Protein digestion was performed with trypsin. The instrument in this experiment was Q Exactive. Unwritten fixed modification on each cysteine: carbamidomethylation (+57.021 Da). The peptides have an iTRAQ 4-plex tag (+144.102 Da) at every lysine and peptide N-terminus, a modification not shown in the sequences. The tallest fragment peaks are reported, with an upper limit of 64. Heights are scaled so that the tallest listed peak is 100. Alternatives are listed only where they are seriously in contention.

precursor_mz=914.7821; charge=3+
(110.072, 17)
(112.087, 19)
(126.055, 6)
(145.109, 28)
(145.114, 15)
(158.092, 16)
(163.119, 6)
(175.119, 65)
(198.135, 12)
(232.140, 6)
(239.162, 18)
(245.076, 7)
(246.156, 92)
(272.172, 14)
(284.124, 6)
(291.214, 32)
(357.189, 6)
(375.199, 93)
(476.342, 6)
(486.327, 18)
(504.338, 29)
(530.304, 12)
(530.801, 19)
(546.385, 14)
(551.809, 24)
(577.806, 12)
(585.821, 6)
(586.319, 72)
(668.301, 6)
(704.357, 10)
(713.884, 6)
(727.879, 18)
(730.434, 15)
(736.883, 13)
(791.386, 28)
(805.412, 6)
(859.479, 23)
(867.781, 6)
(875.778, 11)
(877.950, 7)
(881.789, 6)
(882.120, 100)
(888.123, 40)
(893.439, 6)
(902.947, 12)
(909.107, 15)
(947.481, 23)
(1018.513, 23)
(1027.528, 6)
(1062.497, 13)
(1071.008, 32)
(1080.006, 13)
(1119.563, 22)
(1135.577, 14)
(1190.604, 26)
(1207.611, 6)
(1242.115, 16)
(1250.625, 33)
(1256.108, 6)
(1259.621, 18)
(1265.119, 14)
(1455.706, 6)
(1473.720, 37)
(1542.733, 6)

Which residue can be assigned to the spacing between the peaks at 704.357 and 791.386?
The gap amounts to 87.029; the matching residue is serine (S) at residue mass 87.032.

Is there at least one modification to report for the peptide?
Reportable modification: yes; phosphorylation on S8.

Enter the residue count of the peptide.
It contains 23 residues.

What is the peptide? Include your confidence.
{"SKPEESRS[Phospho]PGEATAGVSTLDEAR": "99%"}

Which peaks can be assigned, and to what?
112.09 = imm. R-NH3; 145.11 = tag ion; 158.09 = y_1-NH3; 175.12 = y_1; 232.14 = b_1; 245.08 = int DE; 246.16 = y_2; 284.12 = int PGE; 357.19 = y_3-H2O; 375.20 = y_3; 476.34 = a_2; 486.33 = b_2-H2O; 504.34 = b_2; 551.81 = b_7++; 586.32 = b_8-H3PO4++; 704.36 = y_6; 727.88 = b_11-H3PO4++; 730.43 = b_4; 791.39 = y_7; 859.48 = b_5; 877.95 = b_15-H3PO4++; 882.12 = p-H3PO4+++; 893.44 = y_18-H3PO4++; 909.11 = p-NH3+++; 947.48 = y_9; 1018.51 = y_10; 1071.01 = y_21-H3PO4++; 1119.56 = y_11; 1135.58 = b_20-H3PO4++; 1190.60 = y_12; 1256.11 = y_22++; 1455.71 = y_15-H2O; 1473.72 = y_15; 1542.73 = y_16-H3PO4